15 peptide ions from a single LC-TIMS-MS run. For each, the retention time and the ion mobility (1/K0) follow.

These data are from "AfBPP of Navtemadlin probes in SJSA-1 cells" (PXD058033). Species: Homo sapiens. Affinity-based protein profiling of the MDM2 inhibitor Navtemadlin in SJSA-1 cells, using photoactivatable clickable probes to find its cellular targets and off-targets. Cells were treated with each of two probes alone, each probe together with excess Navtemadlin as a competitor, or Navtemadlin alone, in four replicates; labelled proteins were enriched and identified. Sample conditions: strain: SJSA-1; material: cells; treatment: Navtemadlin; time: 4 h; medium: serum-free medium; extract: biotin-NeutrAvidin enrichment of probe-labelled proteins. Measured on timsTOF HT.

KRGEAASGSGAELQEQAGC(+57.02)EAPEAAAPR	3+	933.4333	6.3	0.997
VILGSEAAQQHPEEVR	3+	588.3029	7.3	0.924
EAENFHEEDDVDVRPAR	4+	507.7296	6.6	0.884
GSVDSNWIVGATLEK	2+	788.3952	15.0	1.084
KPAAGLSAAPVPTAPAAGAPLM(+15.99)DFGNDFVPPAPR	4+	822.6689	17.1	1.120
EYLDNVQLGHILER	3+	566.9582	15.0	0.915
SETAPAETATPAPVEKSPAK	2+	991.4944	5.4	1.194
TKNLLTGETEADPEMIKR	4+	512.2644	9.3	0.897
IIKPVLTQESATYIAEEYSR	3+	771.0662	14.4	0.981
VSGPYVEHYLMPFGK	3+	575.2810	15.3	0.892
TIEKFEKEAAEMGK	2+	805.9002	8.2	1.126
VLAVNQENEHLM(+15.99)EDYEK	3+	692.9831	7.9	0.999
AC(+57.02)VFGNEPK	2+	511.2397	6.4	0.905
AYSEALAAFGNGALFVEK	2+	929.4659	18.6	1.208
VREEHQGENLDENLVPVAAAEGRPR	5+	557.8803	9.3	0.934